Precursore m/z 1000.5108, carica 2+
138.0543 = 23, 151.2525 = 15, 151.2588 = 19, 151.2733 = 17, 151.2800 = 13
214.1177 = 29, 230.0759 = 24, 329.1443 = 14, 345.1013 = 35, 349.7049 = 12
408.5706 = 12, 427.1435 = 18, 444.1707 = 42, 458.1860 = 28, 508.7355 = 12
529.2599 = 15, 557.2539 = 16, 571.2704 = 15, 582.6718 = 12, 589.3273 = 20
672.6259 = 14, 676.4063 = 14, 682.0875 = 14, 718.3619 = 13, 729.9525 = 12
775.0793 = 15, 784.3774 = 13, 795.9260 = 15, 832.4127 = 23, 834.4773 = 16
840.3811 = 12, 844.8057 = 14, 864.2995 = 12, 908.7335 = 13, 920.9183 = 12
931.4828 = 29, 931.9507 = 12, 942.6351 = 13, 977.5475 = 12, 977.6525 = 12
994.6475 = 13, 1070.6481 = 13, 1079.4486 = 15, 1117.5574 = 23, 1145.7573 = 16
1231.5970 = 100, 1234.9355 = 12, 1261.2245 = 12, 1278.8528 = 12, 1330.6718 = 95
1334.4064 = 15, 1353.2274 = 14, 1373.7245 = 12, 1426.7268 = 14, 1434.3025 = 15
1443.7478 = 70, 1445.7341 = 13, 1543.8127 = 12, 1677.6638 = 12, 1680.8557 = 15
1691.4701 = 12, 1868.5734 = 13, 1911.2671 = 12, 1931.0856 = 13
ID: VNDDIIVNWVNETLREA - 0.99
PTMs: none; Formula: C87H138N24O30; Intensity explained: 48%; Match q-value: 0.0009; Taxon: Homo sapiens; Precursor neutral mass: 1999.007 Da; Order not shown by the fragments: V1-N2, N11-E12, T13-A17
Annotation: 214.1177 -> b(2), 230.0759 -> internal-ND, 329.1443 -> b(3), 345.1013 -> internal-NDD, 427.1435 -> b(4)-NH3, 444.1707 -> b(4), 458.1860 -> internal-NDDI, 529.2599 -> a(5), 557.2539 -> b(5), 589.3273 -> y(5), 832.4127 -> y(7), 931.4828 -> y(8), 1117.5574 -> y(9), 1231.5970 -> y(10), 1330.6718 -> y(11), 1426.7268 -> y(12)-NH3, 1443.7478 -> y(12)

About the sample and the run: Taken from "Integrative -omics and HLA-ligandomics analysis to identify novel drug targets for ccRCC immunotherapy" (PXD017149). Taxon: Homo sapiens. Sample conditions: material: tumor tissue; clinical group: clear cell renal cell carcinoma; extract: HLA class II peptides (Tü39 and L243 immunoprecipitation). Take into account that no protease digestion was applied to these peptides. MS/MS on LTQ Orbitrap, fragmentation by HCD.